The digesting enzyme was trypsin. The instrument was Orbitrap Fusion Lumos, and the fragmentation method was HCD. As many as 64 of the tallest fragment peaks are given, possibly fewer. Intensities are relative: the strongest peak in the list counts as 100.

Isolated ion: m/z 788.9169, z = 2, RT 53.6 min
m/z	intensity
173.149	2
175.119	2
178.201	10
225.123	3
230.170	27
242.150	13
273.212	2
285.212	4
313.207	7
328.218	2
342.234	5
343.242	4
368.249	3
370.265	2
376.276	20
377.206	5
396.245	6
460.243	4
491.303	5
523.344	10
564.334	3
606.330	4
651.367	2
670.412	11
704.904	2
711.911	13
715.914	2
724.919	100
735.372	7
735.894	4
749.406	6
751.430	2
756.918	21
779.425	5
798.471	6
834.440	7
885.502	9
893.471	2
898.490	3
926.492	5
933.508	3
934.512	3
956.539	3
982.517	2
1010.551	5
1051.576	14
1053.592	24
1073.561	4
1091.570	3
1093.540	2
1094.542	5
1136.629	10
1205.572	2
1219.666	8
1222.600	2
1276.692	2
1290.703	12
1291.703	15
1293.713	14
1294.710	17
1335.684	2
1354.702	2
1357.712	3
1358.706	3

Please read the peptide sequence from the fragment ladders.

The precursor's neutral mass is 1575.819 Da, given m/z 788.9169 and charge 2+.

With water plus a proton (19.018) as the starting point, the y ladder from the C-terminus reads:
y1 376.276: +357.258 = K(+229.16)
y2 523.344: +147.068 = F
y3 670.412: +147.068 = F
y4 798.471: +128.059 = Q
y5 885.502: +87.031 = S
y6 956.539: +71.037 = A
y7 1053.592: +97.053 = P
Beyond the last y ion, up to the whole peptide (MH+): 523.23 = a gap consistent with M(+15.99) + M(+15.99), after taking off the terminal +229.16

Reading, N- to C-terminus: [523.23]PASQFFK(tmt) (unresolved stretches are given as masses).

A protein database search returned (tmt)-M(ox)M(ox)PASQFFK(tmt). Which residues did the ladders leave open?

523.23 = (tmt)-M(ox)M(ox) (calculated 523.234)
The whole peptide comes to 1575.820 Da, against 1575.819 measured.

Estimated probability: 0.99
Explained peaks: 230.170 whole tag; 376.276 y1; 377.206 b1; 460.243 b2-CH4SO; 523.344 y2; 670.412 y3; 756.918 precursor-CH4SO++; 798.471 y4; 885.502 y5; 956.539 y6; 1053.592 y7; 1136.629 y8-CH4SO